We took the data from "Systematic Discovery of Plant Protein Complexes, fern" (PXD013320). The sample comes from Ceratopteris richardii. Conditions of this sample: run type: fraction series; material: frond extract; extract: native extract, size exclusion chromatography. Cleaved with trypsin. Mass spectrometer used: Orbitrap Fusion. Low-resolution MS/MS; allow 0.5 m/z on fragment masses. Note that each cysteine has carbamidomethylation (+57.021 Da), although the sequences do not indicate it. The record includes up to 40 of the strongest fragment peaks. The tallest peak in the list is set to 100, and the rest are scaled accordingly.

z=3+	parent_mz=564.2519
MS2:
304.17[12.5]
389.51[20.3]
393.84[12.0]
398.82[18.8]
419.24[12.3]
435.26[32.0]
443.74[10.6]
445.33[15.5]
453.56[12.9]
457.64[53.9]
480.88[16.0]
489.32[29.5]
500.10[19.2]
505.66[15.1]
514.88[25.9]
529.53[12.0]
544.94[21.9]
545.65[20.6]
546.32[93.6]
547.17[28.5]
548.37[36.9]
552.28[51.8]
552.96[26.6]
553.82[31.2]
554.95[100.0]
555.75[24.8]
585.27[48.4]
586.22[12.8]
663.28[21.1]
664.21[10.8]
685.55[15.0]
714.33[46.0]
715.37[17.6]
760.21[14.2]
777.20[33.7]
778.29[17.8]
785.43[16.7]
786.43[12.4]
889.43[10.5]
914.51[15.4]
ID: KEDLVEAENDEDER (almost certain)
Share of listed intensity explained: 44%
Cleavages seen: 8 of 13
Protein: Uncharacterized protein (KP509_14G048500, A0A8T2T9Y5)
Position in protein: 14-27
Protein's organism: Ceratopteris richardii
Order not shown by the fragments: K1-V5, E13-R14
Peak labels: [(457.64, "b8²⁺"), (585.27, "b5"), (714.33, "b6"), (548.37, "y4"), (777.20, "y6"), (553.82, "y9²⁺"), (489.32, "y8²⁺"), (514.88, "b9²⁺"), (663.28, "y5"), (778.29, "y6 isotope"), (715.37, "b6 isotope"), (785.43, "b7"), (914.51, "b8"), (453.56, "y7²⁺"), (586.22, "b5 isotope"), (304.17, "y2"), (419.24, "y3"), (664.21, "y5 isotope")]